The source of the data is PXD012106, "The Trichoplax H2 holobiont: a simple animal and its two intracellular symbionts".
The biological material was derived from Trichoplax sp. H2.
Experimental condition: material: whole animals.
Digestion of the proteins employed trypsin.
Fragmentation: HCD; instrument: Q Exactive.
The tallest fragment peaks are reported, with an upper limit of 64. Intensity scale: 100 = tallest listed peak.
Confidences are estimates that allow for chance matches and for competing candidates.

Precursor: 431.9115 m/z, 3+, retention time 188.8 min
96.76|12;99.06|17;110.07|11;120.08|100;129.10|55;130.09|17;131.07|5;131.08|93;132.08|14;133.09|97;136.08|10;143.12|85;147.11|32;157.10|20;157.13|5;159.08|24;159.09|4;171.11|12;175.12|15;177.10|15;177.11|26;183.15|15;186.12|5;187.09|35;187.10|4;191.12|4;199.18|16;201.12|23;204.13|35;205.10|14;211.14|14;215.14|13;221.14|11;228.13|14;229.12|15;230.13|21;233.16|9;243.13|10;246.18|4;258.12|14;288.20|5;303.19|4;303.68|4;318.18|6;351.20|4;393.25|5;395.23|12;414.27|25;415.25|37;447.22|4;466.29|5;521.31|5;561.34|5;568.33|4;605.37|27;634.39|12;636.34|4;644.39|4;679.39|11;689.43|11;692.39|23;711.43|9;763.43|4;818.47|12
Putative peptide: SAGFLEKFPLGK, probability 99%
Mods: none | Formula: C62H96N14O16 | Theoretical neutral mass: 1292.7129 Da | Precursor mass error: -0.2 ppm | Bonds covered: 8 of 11 | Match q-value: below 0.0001 | Precursor neutral mass: 1292.713 Da
Peak annotations:
m/z 120.08: immonium F
m/z 129.10: y1-H2O
m/z 130.09: y1-NH3
m/z 131.08: a2
m/z 147.11: y1
m/z 159.08: b2
m/z 186.12: y2-H2O
m/z 204.13: y2
m/z 318.18: int. GFL
m/z 414.27: y4
m/z 447.22: int. GFLE
m/z 466.29: y8²⁺
m/z 561.34: y5
m/z 568.33: y10²⁺
m/z 689.43: y6
m/z 818.47: y7